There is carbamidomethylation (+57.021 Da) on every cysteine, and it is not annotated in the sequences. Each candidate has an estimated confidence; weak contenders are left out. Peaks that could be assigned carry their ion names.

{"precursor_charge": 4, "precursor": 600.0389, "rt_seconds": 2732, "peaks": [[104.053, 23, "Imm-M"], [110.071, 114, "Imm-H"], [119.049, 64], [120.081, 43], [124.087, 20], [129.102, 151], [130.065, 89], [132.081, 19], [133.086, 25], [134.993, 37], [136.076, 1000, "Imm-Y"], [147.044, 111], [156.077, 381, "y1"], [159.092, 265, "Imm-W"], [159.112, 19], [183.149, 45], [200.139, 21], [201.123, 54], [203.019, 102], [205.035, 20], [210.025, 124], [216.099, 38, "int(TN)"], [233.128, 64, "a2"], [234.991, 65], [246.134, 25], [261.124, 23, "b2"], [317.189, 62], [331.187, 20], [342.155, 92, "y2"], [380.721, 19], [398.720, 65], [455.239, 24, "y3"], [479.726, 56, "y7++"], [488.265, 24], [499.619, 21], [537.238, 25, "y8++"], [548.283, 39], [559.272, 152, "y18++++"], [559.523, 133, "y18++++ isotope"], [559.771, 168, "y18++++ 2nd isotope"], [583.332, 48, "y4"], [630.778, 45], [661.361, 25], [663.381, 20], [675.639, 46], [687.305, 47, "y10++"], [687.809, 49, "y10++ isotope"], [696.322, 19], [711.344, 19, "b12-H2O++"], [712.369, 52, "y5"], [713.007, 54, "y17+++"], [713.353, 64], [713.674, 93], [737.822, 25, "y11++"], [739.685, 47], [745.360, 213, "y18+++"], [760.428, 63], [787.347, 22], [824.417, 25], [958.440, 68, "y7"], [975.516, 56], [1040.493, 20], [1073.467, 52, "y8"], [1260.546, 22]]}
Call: YPIEHGIITNWDDMEKIWH
Confidence: 99%
Modified residues: none
Monoisotopic mass: 2396.1260 Da
Precursor mass error: +0.2 ppm
Explained intensity: 63%
Cleavages seen: 11 of 18
Precursor neutral mass: 2396.126 Da
Residues the ladder does not order: I3-I8, N10-W11, D13-M14

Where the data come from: This sample is of Homo sapiens origin. Precursors were fragmented using HCD.